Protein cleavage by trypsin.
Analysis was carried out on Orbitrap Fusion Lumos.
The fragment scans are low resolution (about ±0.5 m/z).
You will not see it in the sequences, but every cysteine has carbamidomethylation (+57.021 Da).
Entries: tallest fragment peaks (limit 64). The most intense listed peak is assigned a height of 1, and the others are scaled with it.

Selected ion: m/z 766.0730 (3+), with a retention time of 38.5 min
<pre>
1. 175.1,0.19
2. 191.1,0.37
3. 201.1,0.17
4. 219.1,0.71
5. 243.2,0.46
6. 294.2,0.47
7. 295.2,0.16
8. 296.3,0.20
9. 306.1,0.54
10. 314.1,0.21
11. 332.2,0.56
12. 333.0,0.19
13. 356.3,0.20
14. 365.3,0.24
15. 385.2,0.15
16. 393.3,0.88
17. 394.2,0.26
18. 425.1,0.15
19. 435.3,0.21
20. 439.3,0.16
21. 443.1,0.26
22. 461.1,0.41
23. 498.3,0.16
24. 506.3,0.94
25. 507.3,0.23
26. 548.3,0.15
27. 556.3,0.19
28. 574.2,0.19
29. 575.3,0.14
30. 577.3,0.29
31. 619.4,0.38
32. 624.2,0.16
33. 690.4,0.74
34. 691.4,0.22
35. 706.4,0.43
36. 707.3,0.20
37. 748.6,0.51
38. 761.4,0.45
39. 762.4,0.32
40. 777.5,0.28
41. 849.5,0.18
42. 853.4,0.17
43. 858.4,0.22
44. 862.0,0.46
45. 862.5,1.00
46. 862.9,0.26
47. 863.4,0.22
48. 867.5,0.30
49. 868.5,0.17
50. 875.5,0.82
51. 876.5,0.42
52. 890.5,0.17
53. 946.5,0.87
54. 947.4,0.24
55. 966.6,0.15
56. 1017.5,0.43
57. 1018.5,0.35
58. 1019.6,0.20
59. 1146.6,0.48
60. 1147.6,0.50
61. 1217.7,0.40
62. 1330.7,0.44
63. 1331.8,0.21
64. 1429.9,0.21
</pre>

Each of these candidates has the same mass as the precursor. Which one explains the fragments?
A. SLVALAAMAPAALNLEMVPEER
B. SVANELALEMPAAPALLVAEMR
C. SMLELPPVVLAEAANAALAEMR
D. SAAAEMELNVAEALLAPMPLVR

C

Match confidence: firm
Annotated peaks:
m/z 175.1: y1
m/z 191.1: a2
m/z 201.1: b2-18
m/z 219.1: b2
m/z 306.1: y2
m/z 314.1: b3-18
m/z 332.2: b3
m/z 435.3: y3
m/z 443.1: b4-18
m/z 461.1: b4
m/z 506.3: y4
m/z 507.3: y4 isotope
m/z 556.3: b5-18
m/z 574.2: b5 or y11^2
m/z 619.4: y5
m/z 690.4: y6
m/z 691.4: y6 isotope
m/z 761.4: y7
m/z 849.5: b8-18
m/z 858.4: y8-17
m/z 862.0: y17^2
m/z 867.5: b8
m/z 868.5: b8 isotope
m/z 875.5: y8
m/z 876.5: y8 isotope
m/z 946.5: y9
m/z 947.4: y9 isotope
m/z 966.6: b9
m/z 1017.5: y10
m/z 1018.5: y10 isotope
m/z 1146.6: y11
m/z 1217.7: y12
m/z 1330.7: y13
m/z 1331.8: y13 isotope
m/z 1429.9: y14